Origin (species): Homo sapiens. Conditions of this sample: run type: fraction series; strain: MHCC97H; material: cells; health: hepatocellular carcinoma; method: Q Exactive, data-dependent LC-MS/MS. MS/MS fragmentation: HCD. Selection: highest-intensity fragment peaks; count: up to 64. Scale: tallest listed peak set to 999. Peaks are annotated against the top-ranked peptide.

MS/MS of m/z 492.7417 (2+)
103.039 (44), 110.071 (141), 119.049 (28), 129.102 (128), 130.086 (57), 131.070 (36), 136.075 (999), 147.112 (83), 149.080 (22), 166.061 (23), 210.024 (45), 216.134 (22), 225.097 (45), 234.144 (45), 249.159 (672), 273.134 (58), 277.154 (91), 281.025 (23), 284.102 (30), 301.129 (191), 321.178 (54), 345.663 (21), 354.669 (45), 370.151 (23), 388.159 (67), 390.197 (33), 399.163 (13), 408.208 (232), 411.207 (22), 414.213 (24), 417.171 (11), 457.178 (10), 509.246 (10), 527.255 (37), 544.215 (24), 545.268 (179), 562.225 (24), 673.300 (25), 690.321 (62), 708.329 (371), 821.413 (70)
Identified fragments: immonium H at 110.071 | y1-H2O at 129.102 | y1-NH3 at 130.086 | immonium Y at 136.075 | y1 at 147.112 | y2-H2O at 216.134 | int(HS) at 225.097 | y2 at 234.144 | a2 at 249.159 | y5^2 at 273.134 | b2 at 277.154 | int(YH) at 301.129 | y3 at 321.178 | y6-H2O^2 at 345.663 | y6^2 at 354.669 | int(YHS-H2O) at 370.151 | int(YHS) at 388.159 | y4-H2O at 390.197 | int(HSSS) at 399.163 | y4 at 408.208 | y7^2 at 411.207 | int(IYH) at 414.213 | y5-H2O at 527.255 | y5 at 545.268 | y6-H2O at 690.321 | y6 at 708.329 | y7 at 821.413
Sequence: YIYHSSSK
Reliability: 0.99
Mods: none | Calculated monoisotopic mass: 983.4712 Da | Precursor error: -2.4 ppm | Backbone bonds with an ion: 7 of 7 | Protein match: Integrin alpha-3 (ITGA3, P26006) | Position in protein: 400-407 | Observed mass: 983.469 Da | Residues the ladder does not order: none